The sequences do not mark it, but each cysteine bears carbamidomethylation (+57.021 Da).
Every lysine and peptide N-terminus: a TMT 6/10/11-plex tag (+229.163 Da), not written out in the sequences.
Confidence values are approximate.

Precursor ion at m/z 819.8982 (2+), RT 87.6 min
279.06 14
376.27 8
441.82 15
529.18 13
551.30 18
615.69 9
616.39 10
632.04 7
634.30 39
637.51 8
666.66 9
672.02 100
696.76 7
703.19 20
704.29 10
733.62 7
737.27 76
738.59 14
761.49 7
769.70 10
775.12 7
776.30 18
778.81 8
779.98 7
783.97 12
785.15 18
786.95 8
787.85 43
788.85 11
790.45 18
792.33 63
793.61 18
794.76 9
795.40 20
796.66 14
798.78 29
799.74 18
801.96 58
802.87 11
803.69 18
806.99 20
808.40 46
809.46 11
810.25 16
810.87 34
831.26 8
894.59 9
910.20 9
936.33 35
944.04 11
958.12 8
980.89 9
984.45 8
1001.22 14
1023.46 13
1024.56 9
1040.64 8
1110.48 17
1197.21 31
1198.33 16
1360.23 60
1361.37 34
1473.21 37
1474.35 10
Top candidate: SAYSGLQSSSYLM[Oxidation] [99%]
Precursor mass error: +0.5 ppm
Matched intensity: 23%
Cleavages seen: 7 of 12
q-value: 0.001
Measured neutral mass: 1637.782 Da
Annotated peaks:
279.06 14 y2
376.27 8 none
441.82 15 none
529.18 13 y4
551.30 18 b3
615.69 9 none
616.39 10 y5
632.04 7 none
634.30 39 none
637.51 8 none
666.66 9 none
672.02 100 none
696.76 7 none
703.19 20 y6
704.29 10 y6 isotope
733.62 7 none
737.27 76 none
738.59 14 none
761.49 7 none
769.70 10 none
775.12 7 none
776.30 18 none
778.81 8 none
779.98 7 none
783.97 12 none
785.15 18 none
786.95 8 none
787.85 43 none
788.85 11 none
790.45 18 b6-18
792.33 63 none
793.61 18 none
794.76 9 none
795.40 20 none
796.66 14 none
798.78 29 none
799.74 18 none
801.96 58 none
802.87 11 none
803.69 18 none
806.99 20 none
808.40 46 b6
809.46 11 b6 isotope
810.25 16 none
810.87 34 p-18^2
831.26 8 y7
894.59 9 none
910.20 9 none
936.33 35 b7
944.04 11 none
958.12 8 none
980.89 9 none
984.45 8 none
1001.22 14 y9
1023.46 13 b8
1024.56 9 b8 isotope
1040.64 8 none
1110.48 17 b9
1197.21 31 none
1198.33 16 none
1360.23 60 none
1361.37 34 none
1473.21 37 none
1474.35 10 none

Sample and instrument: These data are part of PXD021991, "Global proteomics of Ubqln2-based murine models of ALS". Species listed for the study: Homo sapiens and Mus musculus. Sample details: material: hippocampus; tmt channels: Ubqln2 knockout and wild type littermates mixed; method: TMT10-plex SPS-MS3, Orbitrap Fusion; fraction: 7. Protease: trypsin. Fragmentation mode: CID. Fragment masses are of low resolution, good to about 0.5 m/z.